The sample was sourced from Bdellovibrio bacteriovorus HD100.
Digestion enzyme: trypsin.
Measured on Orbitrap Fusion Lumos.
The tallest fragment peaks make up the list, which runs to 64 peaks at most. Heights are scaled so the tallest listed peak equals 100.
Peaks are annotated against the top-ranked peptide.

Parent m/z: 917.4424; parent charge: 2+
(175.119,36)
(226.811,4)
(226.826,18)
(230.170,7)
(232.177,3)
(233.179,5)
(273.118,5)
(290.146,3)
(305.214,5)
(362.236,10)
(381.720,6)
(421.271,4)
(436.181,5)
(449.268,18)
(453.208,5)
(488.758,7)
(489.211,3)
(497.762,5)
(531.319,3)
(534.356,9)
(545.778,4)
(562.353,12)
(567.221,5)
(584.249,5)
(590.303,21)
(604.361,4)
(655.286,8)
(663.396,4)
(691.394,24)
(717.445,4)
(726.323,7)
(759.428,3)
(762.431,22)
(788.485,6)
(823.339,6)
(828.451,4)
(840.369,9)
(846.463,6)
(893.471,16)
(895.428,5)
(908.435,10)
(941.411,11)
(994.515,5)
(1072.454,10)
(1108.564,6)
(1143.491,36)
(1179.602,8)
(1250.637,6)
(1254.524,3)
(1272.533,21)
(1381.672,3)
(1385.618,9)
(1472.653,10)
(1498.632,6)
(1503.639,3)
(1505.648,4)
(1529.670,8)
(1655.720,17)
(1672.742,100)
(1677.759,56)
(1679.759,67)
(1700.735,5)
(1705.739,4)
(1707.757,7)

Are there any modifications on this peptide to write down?
Yes, the peptide carries a TMTpro tag on the N-terminus.

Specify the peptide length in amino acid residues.
Peptide length = 14 residues.

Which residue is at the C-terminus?
Arginine, written R.

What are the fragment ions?
175.119 (y(1) +R), 290.146 (y(2) +D), 453.208 (y(3) +Y), 584.249 (y(4) +M), 655.286 (y(5) +A), 726.323 (y(6) +A), 840.369 (y(7) +N), 941.411 (y(8) +T), 1072.454 (y(9) +M), 1143.491 (y(10) +A), 1272.533 (y(11) +E), 1385.618 (y(12) +I), 1472.653 (y(13) +S), 362.236 (b(1) +(+304.21)-G), 449.268 (b(2) +S), 562.353 (b(3) +I), 691.394 (b(4) +E), 762.431 (b(5) +A), 893.471 (b(6) +M), 994.515 (b(7) +T), 1108.564 (b(8) +N), 1179.602 (b(9) +A), 1250.637 (b(10) +A), 1381.672 (b(11) +M), 273.118 (y(2)-17), 436.181 (y(3)-17), 567.221 (y(4)-17), 823.339 (y(7)-17), 1254.524 (y(11)-18), 421.271 (a(2)), 534.356 (a(3)), 663.396 (a(4)), 908.435 (precursor-18^2), 305.214 (cleaved tag)

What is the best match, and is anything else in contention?
(+304.21)-GSIEAMTNAAMYDR
Estimated probability: 0.99

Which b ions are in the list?
b1, b2, b3, b4, b5, b6, b7, b8, b9, b10 and b11.

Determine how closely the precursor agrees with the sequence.
Using the theoretical m/z of 917.4434, one obtains an error of -1.0 ppm.